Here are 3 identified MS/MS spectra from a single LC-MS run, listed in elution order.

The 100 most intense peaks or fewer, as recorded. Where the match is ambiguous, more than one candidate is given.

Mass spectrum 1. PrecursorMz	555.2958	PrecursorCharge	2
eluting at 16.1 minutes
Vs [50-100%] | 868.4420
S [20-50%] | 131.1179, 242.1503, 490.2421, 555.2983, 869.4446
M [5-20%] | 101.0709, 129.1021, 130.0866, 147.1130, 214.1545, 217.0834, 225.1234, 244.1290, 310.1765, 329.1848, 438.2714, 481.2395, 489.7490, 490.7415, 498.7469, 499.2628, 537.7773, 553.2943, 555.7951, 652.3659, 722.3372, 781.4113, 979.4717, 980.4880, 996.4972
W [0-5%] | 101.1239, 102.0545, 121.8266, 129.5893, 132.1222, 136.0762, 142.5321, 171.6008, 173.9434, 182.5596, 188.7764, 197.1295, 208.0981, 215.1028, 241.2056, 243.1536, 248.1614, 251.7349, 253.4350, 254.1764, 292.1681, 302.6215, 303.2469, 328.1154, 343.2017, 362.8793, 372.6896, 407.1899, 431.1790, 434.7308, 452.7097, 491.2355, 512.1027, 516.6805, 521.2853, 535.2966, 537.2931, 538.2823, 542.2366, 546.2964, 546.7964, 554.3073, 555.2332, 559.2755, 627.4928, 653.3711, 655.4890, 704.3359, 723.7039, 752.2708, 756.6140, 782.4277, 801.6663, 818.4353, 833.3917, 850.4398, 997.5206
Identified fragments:
147.1130: y1
310.1765: y2
438.2714: y3
553.2943: y4
652.3659: y5
781.4113: y6
868.4420: y7
434.7308: y7 2+
996.4972: y8
498.7469: y8 2+
242.1503: b2
329.1848: b3
129.1021: y1-H2O
130.0866: y1-NH3
292.1681: y2-H2O
850.4398: y7-H2O
979.4717: y8-NH3
489.7490: y8-H2O 2+
490.2421: y8-NH3 2+
225.1234: b2-NH3
214.1545: a2
546.2964: p-H2O 2+
555.2983: p 2+
215.1028: internal VD
217.0834: internal SE
244.1290: internal DK
407.1899: internal DKY
431.1790: internal SEVD
101.0709: immonium Q
102.0545: immonium E
136.0762: immonium Y
243.1536: b2 isotope
490.7415: y8-NH3 2+ isotope
546.7964: p-H2O 2+ isotope
555.7951: p 2+ isotope
653.3711: y5 isotope
869.4446: y7 isotope
Possible sequences: {"LQSEVDKYK": "99%"}

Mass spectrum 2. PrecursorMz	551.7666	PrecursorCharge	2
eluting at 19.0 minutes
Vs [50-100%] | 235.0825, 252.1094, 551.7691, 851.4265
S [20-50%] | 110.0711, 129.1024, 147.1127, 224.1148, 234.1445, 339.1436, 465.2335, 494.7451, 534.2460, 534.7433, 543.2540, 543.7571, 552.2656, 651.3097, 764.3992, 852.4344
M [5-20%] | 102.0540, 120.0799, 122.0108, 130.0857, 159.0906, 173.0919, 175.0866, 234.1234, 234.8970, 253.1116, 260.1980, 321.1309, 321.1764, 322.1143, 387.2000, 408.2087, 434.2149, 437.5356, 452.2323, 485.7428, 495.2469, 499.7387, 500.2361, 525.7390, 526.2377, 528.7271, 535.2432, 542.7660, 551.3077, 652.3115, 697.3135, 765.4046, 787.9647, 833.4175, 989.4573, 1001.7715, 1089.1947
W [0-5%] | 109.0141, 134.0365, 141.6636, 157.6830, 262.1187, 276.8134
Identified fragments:
147.1127: y1
234.1445: y2
321.1764: y3
408.2087: y4
465.2335: y5
651.3097: y6
764.3992: y7
851.4265: y8
494.7451: y9 2+
252.1094: b2
339.1436: b3
129.1024: y1-H2O
130.0857: y1-NH3
833.4175: y8-H2O
485.7428: y9-H2O 2+
235.0825: b2-NH3
321.1309: b3-H2O
322.1143: b3-NH3
434.2149: b4-H2O
224.1148: a2
542.7660: p-H2O 2+
543.2540: p-NH3 2+
551.7691: p 2+
387.2000: internal SIW
110.0711: immonium H
159.0906: immonium W
253.1116: b2 isotope
495.2469: y9 2+ isotope
543.7571: p-NH3 2+ isotope
552.2656: p 2+ isotope
652.3115: y6 isotope
765.4046: y7 isotope
852.4344: y8 isotope
Possible sequences: {"NHSIWGSSSK": "99%"}

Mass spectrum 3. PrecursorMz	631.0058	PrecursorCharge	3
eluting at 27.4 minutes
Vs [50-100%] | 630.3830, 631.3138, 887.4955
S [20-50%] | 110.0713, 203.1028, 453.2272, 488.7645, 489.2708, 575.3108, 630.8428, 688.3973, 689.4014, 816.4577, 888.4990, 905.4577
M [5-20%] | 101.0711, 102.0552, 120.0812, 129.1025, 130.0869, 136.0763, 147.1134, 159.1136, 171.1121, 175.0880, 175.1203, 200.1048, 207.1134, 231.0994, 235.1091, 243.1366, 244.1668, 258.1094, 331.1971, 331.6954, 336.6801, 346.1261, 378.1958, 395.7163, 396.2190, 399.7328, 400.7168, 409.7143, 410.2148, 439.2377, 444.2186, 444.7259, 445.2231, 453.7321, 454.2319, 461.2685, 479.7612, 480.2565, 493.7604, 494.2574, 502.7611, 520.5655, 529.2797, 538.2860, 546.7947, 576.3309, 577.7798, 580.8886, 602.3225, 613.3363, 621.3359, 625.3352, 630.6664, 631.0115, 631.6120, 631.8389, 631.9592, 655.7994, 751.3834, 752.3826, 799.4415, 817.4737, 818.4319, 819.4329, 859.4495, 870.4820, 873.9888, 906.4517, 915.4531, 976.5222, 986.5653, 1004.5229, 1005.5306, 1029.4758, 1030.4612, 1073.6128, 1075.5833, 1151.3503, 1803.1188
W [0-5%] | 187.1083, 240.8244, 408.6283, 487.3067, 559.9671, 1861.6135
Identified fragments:
147.1134: y1
461.2685: y4
575.3108: y5
688.3973: y6
816.4577: y7
887.4955: y8
986.5653: y9
1073.6128: y10
818.4319: b6
409.7143: b6 2+
905.4577: b7
453.2272: b7 2+
1004.5229: b8
502.7611: b8 2+
538.2860: b9 2+
602.3225: b10 2+
129.1025: y1-H2O
130.0869: y1-NH3
799.4415: y7-NH3
399.7328: y7-H2O 2+
870.4820: y8-NH3
336.6801: b5-NH3 2+
444.2186: b7-H2O 2+
493.7604: b8-H2O 2+
529.2797: b9-H2O 2+
976.5222: a8
625.3352: p-NH3 3+
631.0115: p 3+
159.1136: internal SV-CO
171.1121: internal VA
187.1083: internal SV
200.1048: internal AQ
258.1094: internal EQ
101.0711: immonium Q
102.0552: immonium E
120.0812: immonium F
410.2148: b6 2+ isotope
453.7321: b7 2+ isotope
454.2319: b7 2+ 2nd isotope
494.2574: b8-H2O 2+ isotope
689.4014: y6 isotope
819.4329: b6 isotope
888.4990: y8 isotope
1005.5306: b8 isotope
Possible sequences: {"KREQFESVAQLNNSLK": "99%"}

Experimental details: Origin (species): Homo sapiens. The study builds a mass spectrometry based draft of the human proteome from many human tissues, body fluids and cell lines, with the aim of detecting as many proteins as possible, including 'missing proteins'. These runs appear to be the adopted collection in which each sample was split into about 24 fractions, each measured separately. enzyme=trypsin. The experiment used HCD for fragmentation.